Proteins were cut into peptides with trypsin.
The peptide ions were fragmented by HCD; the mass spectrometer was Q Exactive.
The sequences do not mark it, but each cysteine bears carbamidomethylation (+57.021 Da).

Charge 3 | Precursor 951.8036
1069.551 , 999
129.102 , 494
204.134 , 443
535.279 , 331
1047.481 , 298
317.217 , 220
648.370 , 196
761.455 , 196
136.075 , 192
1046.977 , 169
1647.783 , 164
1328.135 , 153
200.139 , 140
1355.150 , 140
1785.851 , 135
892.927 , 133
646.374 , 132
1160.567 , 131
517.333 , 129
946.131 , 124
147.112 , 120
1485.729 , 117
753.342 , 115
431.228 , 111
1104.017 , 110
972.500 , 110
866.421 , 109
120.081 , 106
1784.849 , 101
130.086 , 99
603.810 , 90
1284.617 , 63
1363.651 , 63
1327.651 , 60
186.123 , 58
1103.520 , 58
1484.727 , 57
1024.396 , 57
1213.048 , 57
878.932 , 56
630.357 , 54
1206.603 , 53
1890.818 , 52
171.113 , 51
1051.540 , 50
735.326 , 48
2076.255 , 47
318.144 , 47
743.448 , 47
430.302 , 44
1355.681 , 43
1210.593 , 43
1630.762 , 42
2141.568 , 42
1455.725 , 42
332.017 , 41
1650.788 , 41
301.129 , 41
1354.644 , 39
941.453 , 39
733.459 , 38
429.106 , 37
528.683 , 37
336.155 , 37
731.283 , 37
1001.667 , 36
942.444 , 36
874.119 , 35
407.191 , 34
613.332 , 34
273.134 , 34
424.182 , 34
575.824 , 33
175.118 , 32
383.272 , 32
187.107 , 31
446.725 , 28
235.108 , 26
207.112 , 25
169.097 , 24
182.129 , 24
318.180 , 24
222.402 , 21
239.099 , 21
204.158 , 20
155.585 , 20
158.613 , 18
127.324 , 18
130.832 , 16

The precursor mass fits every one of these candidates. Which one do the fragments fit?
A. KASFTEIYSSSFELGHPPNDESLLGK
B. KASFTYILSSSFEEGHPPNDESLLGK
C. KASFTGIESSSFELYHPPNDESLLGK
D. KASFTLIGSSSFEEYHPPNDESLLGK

It's D: KASFTLIGSSSFEEYHPPNDESLLGK.

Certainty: 99%
Peak identities: 1069.551 (y10), 129.102 (y1-H2O), 204.134 (y2), 1047.481 (y19++ isotope), 317.217 (y3), 648.370 (b6), 761.455 (b7), 136.075 (imm(Y)), 1046.977 (y19++), 1647.783 (b15), 200.139 (b2), 1785.851 (b16 isotope), 892.927 (b16++), 646.374 (y6), 517.333 (y5), 946.131 (p-NH3+++), 147.112 (y1), 1104.017 (y20++ isotope), 972.500 (y9), 120.081 (imm(F)), 1784.849 (b16), 130.086 (y1-NH3), 603.810 (y11++), 186.123 (y2-H2O), 1103.520 (y20++), 1484.727 (b14), 630.357 (b6-H2O), 1206.603 (y11), 171.113 (internal IG), 1051.540 (y10-H2O), 318.144 (internal SFT-H2O), 743.448 (b7-H2O), 430.302 (y4), 1355.681 (b13), 1210.593 (y22++), 1630.762 (b15-NH3), 301.129 (internal YH), 1354.644 (y25-NH3++), 941.453 (b17++), 733.459 (a7), 336.155 (internal SFT), 407.191 (internal ASFT), 273.134 (internal YH-CO), 424.182 (internal PPND), 187.107 (y2-NH3), 235.108 (internal SF), 207.112 (internal SF-CO), 182.129 (b2-H2O)